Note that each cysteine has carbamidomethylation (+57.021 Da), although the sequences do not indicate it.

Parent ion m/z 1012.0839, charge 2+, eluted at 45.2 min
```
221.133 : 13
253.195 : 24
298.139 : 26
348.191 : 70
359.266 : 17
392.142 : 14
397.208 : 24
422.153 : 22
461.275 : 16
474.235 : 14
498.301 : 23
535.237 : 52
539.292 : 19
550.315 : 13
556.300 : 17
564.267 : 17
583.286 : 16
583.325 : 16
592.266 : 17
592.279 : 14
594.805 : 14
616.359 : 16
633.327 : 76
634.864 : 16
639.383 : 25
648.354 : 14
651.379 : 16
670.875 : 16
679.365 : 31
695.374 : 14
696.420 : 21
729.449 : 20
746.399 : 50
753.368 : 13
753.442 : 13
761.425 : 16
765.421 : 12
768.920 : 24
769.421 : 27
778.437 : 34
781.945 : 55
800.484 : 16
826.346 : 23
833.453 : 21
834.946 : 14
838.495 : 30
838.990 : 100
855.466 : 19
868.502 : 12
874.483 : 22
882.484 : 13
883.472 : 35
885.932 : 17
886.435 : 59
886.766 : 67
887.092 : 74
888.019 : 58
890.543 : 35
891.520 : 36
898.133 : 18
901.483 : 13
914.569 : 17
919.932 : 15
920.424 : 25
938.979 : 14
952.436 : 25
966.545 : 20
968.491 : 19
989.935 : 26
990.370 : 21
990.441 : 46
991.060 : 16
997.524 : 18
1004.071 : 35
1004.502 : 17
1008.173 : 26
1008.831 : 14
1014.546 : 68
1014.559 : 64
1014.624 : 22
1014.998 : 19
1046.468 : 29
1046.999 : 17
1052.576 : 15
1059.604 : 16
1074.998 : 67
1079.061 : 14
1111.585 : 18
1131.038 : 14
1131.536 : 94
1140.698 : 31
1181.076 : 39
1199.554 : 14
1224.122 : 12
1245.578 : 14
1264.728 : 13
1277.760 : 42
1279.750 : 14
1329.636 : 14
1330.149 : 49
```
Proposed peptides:
1. TFVIGDIHGGLLALEQVLK (secure)
Modifications: none
Elemental formula: C94H155N23O26
Calculated mass: 2022.1514 Da
Error: +0.9 ppm
Share of listed intensity explained: 25%
Cleavages seen: 14 of 18
Precursor neutral mass: 2022.153 Da
Fragment annotation: 221.133 -> a2, 348.191 -> b3, 359.266 -> y3, 461.275 -> b4, 616.359 -> y5, 633.327 -> b6, 639.383 -> y12++, 729.449 -> y6, 746.399 -> b7, 753.442 -> y14++, 768.920 -> b15++, 769.421 -> b15++ isotope, 781.945 -> y15++, 800.484 -> y7, 838.495 -> y16++, 855.466 -> a8, 882.484 -> b17++, 883.472 -> b8, 888.019 -> y17++, 997.524 -> b10, 1140.698 -> y11, 1277.760 -> y12

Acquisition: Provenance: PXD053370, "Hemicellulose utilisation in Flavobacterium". The sample was taken from Flavobacterium sp. F52. Whole-cell proteomics of Flavobacterium strains grown on xyloglucan versus glucose as sole carbon source to identify the machinery for xyloglucan utilisation. Triplicate cultures were compared by label-free quantification, revealing an induced polysaccharide utilisation locus (XyGUL). Sample details: strain: DSM2064 (UW101); material: whole cells; medium: minimal A medium with xyloglucan. Digest: trypsin. Note that the instrument was Orbitrap Fusion.